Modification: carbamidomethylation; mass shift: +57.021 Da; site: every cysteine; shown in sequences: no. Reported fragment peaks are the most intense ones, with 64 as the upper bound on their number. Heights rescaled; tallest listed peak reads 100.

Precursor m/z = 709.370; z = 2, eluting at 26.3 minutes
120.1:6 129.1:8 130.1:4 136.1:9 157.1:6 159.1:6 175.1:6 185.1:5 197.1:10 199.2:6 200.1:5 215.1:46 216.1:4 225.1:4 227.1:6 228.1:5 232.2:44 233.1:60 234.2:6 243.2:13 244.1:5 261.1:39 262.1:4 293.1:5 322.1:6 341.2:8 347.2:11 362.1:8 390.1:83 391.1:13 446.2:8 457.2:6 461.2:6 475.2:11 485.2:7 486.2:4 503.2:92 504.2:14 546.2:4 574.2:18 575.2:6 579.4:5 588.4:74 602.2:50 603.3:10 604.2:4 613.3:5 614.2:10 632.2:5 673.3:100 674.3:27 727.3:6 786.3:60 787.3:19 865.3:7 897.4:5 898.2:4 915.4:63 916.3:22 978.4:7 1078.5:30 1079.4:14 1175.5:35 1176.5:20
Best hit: NQM(ox)LAAAKARGDR
How sure: fair, 70%
Runners-up: IEFIEEKQPER - speculative, 10%; NQM(ox)LAAAKARDGR - speculative, 5%
Peak identities (best match): 503.2 = y4 or b4 | 390.1 = b3 | 588.4 = y11++ | 915.4 = y9 or b9 | 215.1 = a2 | 1175.5 = y11 | 1176.5 = y11 isotope | 574.2 = b5 or y5 | 391.1 = b3 isotope | 243.2 = b2 | 475.2 = a4 | 347.2 = y3 | 362.1 = a3 | 175.1 = y1 | 157.1 = y1-H2O | 546.2 = a5 | 225.1 = b2-H2O

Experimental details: Species in the dataset: Drosophila melanogaster and Homo sapiens. Digestion: trypsin. Instrument: Orbitrap Fusion. Fragment tolerance: 0.5 m/z.